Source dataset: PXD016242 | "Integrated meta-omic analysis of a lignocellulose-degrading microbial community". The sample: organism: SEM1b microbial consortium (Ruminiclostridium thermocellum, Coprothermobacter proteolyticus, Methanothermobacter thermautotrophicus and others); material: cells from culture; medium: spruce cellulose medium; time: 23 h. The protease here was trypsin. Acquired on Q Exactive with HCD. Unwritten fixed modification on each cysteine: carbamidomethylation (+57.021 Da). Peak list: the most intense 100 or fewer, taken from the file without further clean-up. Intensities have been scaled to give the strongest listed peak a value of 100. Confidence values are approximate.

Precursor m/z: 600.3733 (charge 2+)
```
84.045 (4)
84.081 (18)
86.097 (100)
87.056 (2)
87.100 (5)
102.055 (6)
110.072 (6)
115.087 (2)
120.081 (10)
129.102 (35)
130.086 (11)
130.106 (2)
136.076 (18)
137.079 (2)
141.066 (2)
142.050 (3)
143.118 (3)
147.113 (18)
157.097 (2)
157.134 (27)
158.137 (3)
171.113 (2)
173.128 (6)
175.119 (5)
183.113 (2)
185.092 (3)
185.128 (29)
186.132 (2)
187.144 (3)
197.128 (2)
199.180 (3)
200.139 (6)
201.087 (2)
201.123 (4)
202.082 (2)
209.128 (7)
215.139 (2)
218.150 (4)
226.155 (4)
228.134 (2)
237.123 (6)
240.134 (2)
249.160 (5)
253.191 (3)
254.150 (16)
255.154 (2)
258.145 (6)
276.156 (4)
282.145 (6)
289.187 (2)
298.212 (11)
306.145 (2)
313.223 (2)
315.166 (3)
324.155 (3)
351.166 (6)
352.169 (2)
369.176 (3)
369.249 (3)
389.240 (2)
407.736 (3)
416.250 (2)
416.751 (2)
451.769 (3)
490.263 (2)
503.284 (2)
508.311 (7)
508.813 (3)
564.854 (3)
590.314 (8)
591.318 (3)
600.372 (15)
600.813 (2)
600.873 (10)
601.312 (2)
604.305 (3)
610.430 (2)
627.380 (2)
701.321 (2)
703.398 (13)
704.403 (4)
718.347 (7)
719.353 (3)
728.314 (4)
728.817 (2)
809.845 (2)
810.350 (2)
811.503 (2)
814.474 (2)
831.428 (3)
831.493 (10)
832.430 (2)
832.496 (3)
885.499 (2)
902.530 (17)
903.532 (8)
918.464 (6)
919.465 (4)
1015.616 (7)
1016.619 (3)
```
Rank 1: ALIAKISNLEK
Match confidence: firm, 99%
Mods: none; Mass error: +2.9 ppm; Explained intensity: 70%; Bond coverage: 10 of 10; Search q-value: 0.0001; Protein: Malic protein NAD-binding protein (Cthe_0344, A3DCA3); Species: Acetivibrio thermocellus; Order not shown by the fragments: none
Peak assignments:
- imm E-H2O, 84.045
- imm K-NH3, 84.081
- imm L/I, 86.097
- imm N, 87.056
- imm L/I isotope, 87.100
- imm E, 102.055
- y1-H2O, 129.102
- y1-NH3, 130.086
- y1-H2O isotope, 130.106
- y1, 147.113
- a2, 157.134
- a2 isotope, 158.137
- internal IS-CO, 173.128
- internal IS-H2O, 183.113
- b2, 185.128
- b2 isotope, 186.132
- internal AK, 200.139
- internal IS, 201.123
- internal SN, 202.082
- internal NL, 228.134
- y2-H2O, 258.145
- y2, 276.156
- b3, 298.212
- internal IAK, 313.223
- internal ISN, 315.166
- b4, 369.249
- y3, 389.240
- y7-NH3^2+, 407.736
- y7^2+, 416.250
- y7^2+ isotope, 416.751
- y8^2+, 451.769
- y4, 503.284
- y9^2+, 508.311
- y9^2+ isotope, 508.813
- y10^2+, 564.854
- y5, 590.314
- y5 isotope, 591.318
- precursor^2+, 600.372
- precursor^2+ isotope, 600.873
- b6, 610.430
- y6, 703.398
- y6 isotope, 704.403
- b8, 811.503
- y7-NH3, 814.474
- y7, 831.493
- y7 isotope, 832.496
- y8-NH3, 885.499
- y8, 902.530
- y8 isotope, 903.532
- y9, 1015.616
- y9 isotope, 1016.619